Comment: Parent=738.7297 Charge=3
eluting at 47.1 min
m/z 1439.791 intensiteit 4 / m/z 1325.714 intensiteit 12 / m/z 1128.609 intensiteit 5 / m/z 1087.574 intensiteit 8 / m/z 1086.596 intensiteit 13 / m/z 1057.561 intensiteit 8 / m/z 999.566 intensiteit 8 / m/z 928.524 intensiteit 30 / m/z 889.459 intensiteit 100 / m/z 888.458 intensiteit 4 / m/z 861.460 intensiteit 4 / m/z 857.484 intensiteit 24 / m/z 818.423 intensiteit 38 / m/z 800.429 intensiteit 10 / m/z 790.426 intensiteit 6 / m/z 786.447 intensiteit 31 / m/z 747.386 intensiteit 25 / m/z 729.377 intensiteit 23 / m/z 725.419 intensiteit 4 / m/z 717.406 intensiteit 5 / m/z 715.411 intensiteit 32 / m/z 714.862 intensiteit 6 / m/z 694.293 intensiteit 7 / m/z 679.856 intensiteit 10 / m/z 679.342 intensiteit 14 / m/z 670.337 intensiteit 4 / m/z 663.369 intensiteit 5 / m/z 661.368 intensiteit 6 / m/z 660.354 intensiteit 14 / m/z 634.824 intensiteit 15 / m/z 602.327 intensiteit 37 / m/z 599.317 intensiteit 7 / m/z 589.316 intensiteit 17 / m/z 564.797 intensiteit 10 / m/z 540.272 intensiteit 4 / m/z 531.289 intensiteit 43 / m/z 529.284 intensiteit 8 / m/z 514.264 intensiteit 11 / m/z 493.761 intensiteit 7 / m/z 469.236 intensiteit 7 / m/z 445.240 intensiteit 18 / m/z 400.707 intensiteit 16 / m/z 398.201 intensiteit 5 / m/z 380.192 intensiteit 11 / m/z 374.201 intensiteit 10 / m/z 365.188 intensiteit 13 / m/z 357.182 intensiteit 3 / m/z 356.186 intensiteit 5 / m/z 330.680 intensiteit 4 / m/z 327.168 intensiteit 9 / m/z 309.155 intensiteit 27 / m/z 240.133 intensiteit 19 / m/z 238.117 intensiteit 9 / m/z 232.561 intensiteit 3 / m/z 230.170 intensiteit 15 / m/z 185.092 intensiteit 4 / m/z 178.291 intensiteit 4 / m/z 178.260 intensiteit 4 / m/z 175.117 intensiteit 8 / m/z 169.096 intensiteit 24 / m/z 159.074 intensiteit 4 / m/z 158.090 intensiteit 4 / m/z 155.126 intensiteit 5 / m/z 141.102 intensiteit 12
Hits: {"(+229.16)-SGASGASAAPAASAAAALAPSATR": "99%"}
PTMs: a TMT 6/10/11-plex tag on the N-terminus
Chemical formula: C89[13C]4H157N28[15N]O33
Calculated monoisotopic mass: 2213.1603 Da
Species: Homo sapiens
Measured neutral mass: 2213.167 Da
Order not fixed by the main ion series: S1-G5, P10-A12, P20-T23
Peak annotations: 141.102 is int. AP-CO, 158.090 is y1-NH3+, 169.096 is int. AP, 175.117 is y1+, 185.092 is int. PS, 230.170 is tag ion, 240.133 is int. AAP, 327.168 is int. SAAP, 514.264 is y5-NH3+, 531.289 is y5+, 589.316 is b5+, 602.327 is y6+, 660.354 is b6+, 663.369 is y15++, 715.411 is y7+, 729.377 is b7-H2O+, 747.386 is b7+, 786.447 is y8+, 790.426 is a8+, 818.423 is b8+, 857.484 is y9+, 861.460 is a9+, 889.459 is b9+, 928.524 is y10+, 999.566 is y11+, 1086.596 is y12+, 1325.714 is y15+

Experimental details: The study covers Homo sapiens and Rattus norvegicus. The peptides result from digestion with Arg-C. These are HCD spectra acquired on Orbitrap Fusion Lumos.